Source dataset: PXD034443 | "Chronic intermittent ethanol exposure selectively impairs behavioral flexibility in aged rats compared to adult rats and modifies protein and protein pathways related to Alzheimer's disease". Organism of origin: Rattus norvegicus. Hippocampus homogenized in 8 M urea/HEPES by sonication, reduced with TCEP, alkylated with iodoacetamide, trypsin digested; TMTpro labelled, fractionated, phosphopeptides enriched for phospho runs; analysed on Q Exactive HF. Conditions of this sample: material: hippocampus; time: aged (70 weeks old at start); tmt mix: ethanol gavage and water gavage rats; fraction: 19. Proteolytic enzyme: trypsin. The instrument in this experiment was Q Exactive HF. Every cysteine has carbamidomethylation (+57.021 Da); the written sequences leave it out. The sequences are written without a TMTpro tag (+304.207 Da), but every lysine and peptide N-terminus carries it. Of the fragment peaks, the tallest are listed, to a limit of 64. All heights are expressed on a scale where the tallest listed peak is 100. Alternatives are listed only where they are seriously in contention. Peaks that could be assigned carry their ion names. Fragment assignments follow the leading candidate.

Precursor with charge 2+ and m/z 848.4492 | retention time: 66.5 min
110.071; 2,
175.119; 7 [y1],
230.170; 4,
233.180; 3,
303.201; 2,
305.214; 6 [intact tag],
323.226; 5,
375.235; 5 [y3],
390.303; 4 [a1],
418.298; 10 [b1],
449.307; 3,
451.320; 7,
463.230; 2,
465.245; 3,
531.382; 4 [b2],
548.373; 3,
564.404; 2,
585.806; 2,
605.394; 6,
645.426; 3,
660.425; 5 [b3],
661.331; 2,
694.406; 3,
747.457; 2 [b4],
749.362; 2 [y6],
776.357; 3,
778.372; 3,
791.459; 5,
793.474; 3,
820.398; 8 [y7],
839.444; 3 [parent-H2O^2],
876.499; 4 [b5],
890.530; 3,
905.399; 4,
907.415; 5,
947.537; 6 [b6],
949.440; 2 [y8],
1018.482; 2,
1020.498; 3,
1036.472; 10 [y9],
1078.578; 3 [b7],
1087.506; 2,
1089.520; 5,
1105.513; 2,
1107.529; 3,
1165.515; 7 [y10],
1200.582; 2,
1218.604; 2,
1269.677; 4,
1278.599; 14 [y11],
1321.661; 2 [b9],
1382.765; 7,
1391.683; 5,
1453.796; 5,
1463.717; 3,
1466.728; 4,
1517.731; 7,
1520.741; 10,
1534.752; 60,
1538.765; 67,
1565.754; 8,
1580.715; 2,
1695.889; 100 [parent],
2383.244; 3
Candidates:
  LLESEAMNESLR, probability 0.99
Modifications: only the fixed ones
Molecular formula: C65[13C]7H123N17[15N]2O25S
Calculated mass: 1694.8834 Da
Share of listed intensity explained: 42%
Backbone bonds with an ion: 9 of 11
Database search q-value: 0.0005
Neutral mass: 1694.884 Da